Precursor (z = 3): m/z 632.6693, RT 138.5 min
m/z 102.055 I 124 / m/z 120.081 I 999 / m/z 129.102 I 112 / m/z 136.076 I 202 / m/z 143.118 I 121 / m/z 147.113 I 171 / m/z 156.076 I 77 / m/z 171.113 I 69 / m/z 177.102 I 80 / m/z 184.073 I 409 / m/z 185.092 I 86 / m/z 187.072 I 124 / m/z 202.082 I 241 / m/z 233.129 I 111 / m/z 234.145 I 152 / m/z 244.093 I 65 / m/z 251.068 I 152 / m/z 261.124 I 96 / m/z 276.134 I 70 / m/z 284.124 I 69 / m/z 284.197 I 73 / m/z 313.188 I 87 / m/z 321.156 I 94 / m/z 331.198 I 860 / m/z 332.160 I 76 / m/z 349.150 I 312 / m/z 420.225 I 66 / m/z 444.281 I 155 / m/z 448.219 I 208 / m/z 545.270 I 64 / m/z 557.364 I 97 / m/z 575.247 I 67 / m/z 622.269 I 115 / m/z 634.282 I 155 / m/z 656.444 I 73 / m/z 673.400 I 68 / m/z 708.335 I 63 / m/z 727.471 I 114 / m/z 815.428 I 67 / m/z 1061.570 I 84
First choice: [Carbamidomethyl]-SGFVPYAGEGFAVLIPSK
Chance of being right: 0.75
Peak identities: 102.055 imm E; 120.081 imm F; 129.102 y1-H2O; 136.076 imm Y; 143.118 AV-CO internal; 147.113 y1; 171.113 AV internal; 184.073 b2-H2O; 185.092 PS internal; 187.072 GE internal; 202.082 b2; 233.129 PY-CO internal; 234.145 y2; 244.093 GEG internal; 261.124 PY internal; 276.134 GFA internal; 284.197 AVL internal; 313.188 y3-H2O; 321.156 a3; 331.198 y3; 332.160 PYA internal; 349.150 b3; 420.225 a4; 444.281 y4; 448.219 b4; 545.270 b5; 557.364 y5; 575.247 PYAGEG internal; 708.335 b6; 727.471 y7

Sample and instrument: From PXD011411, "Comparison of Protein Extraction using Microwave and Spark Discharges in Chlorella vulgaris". The sample was taken from Chlorella vulgaris. The study compares protein extraction from the green alga Chlorella vulgaris by classical microwave treatment and by a self-developed spark discharge (plasma), and looks at protein modifications to judge which method is gentler. Proteins were recovered from the supernatant and the pellet, processed either directly after treatment or after 2 h incubation on ice. Conditions of this sample: material: whole cells; treatment: spark discharge; extract: pellet; time: directly processed. The peptides result from digestion with trypsin. Fragmentation: HCD; instrument: Q Exactive.